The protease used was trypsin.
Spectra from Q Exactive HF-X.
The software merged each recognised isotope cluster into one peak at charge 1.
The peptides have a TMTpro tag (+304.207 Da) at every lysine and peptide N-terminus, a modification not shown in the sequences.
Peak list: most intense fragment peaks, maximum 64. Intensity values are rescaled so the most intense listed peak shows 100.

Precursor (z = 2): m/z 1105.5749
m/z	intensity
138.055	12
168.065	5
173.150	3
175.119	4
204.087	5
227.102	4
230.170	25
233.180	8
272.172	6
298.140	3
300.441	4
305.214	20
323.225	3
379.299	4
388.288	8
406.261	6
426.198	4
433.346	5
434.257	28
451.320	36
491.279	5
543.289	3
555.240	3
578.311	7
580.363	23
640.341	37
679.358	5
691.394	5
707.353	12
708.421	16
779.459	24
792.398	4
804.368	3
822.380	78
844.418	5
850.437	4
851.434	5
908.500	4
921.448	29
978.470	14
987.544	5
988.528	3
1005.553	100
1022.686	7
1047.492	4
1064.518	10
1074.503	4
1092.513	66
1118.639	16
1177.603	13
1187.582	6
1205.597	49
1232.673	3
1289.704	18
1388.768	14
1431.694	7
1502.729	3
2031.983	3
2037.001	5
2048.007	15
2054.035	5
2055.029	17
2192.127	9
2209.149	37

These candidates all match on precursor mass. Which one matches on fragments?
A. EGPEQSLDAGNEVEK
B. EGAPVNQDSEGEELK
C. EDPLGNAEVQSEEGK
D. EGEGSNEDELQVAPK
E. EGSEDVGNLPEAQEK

It is E, EGSEDVGNLPEAQEK.

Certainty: 0.99
Ion assignments: 451.320: y_1, 580.363: y_2, 708.421: y_3, 779.459: y_4, 908.500: y_5, 1005.553: y_6, 1118.639: y_7, 1232.673: y_8, 1289.704: y_9, 1388.768: y_10, 434.257: b_1, 491.279: b_2, 578.311: b_3, 707.353: b_4, 822.380: b_5, 921.448: b_6, 978.470: b_7, 1092.513: b_8, 1205.597: b_9, 1431.694: b_11, 1502.729: b_12, 691.394: y_3-NH3, 987.544: y_6-H2O, 988.528: y_6-NH3, 851.434: y_13-H2O++, 804.368: b_5-H2O, 1074.503: b_8-H2O, 1187.582: b_9-H2O, 406.261: a_1, 679.358: a_4, 1064.518: a_8, 1177.603: a_9, 227.102: PE internal, 298.140: PEA internal, 426.198: PEAQ internal, 555.240: PEAQE internal, 305.214: whole tag